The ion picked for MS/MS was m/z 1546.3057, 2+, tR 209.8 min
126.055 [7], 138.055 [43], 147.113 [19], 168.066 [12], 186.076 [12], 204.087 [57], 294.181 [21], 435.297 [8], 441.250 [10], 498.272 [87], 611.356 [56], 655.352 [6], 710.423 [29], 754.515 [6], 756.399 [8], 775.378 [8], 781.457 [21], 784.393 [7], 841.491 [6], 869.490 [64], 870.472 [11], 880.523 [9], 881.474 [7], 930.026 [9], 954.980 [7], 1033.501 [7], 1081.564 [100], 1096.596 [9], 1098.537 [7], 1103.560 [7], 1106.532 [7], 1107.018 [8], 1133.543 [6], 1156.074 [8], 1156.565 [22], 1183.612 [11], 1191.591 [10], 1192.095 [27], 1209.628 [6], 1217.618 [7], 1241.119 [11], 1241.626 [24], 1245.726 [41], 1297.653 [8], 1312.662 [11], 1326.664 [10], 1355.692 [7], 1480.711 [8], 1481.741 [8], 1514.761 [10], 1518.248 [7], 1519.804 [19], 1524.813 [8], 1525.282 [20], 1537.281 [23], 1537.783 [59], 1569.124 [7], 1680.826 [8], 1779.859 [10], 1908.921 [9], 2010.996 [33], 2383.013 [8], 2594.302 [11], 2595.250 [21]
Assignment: RTGPAATTLPDGAAAESLVESSEVAVIGFFK
Match confidence: 0.99
Other possibilities: none in contention
Theoretical neutral mass: 3090.5873 Da
Mass error: +3.1 ppm
Species: Homo sapiens
Precursor neutral mass: 3090.597 Da
Fragment assignments: 147.113 = y1, 294.181 = y2, 441.250 = y3, 498.272 = y4, 611.356 = y5, 655.352 = b7, 710.423 = y6, 756.399 = b8, 775.378 = b17-H2O++, 781.457 = y7, 784.393 = b17++, 841.491 = a9, 869.490 = b9, 880.523 = y8, 881.474 = b19-H2O++, 954.980 = b20++, 1033.501 = b22-NH3++, 1081.564 = b11, 1096.596 = y10, 1103.560 = y22-NH3++, 1106.532 = b23++, 1156.074 = b24++, 1183.612 = y11, 1191.591 = b25++, 1192.095 = b25++ 13C, 1209.628 = b13, 1241.119 = b26++, 1241.626 = b26++ 13C, 1297.653 = b27++, 1312.662 = y12, 1480.711 = b16, 1524.813 = y14, 1537.281 = parent-H2O++, 1537.783 = parent-NH3++, 1680.826 = b18, 2594.302 = b27

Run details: The sample analysed here came from Homo sapiens. Sample conditions: method: Q Exactive, LC-MS/MS. Protease used: trypsin. Ion dissociation was performed by HCD.